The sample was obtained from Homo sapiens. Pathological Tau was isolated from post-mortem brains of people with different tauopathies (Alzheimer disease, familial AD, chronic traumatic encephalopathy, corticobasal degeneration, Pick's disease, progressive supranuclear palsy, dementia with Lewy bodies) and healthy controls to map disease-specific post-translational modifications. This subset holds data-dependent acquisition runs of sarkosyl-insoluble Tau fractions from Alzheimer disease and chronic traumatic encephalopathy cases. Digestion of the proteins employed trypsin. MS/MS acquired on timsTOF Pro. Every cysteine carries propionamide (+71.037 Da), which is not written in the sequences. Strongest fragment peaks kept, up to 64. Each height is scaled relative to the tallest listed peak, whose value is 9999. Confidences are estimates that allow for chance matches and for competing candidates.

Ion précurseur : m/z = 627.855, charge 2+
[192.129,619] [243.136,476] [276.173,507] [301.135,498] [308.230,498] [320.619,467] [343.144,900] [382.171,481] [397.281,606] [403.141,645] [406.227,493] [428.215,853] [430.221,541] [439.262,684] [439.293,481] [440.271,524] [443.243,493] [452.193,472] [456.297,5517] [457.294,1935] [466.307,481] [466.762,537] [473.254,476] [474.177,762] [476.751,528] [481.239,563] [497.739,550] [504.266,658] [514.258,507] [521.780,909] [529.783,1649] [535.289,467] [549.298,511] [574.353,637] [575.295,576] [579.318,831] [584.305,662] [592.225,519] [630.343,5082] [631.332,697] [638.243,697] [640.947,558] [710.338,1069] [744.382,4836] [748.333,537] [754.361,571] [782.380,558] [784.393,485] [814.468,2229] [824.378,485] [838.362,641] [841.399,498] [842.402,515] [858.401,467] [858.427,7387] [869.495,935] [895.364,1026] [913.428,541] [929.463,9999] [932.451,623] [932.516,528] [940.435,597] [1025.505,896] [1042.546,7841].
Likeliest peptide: VILANNCPALR
Certainty: 99%
Organism: Homo sapiens | Observed mass: 1253.695 Da | Cleavage: one end was not made by the enzyme
Ion assignments:
929.463  y8
1042.546  y9
858.427  y7
456.297  y4
630.343  y5
744.382  y6
521.780  y9++
343.144  int CPA
474.177  int ANNC
403.141  int NNC
397.281  b4
782.380  b7-NH3
842.402  y7-NH3 13C
308.230  b3-H2O
841.399  y7-NH3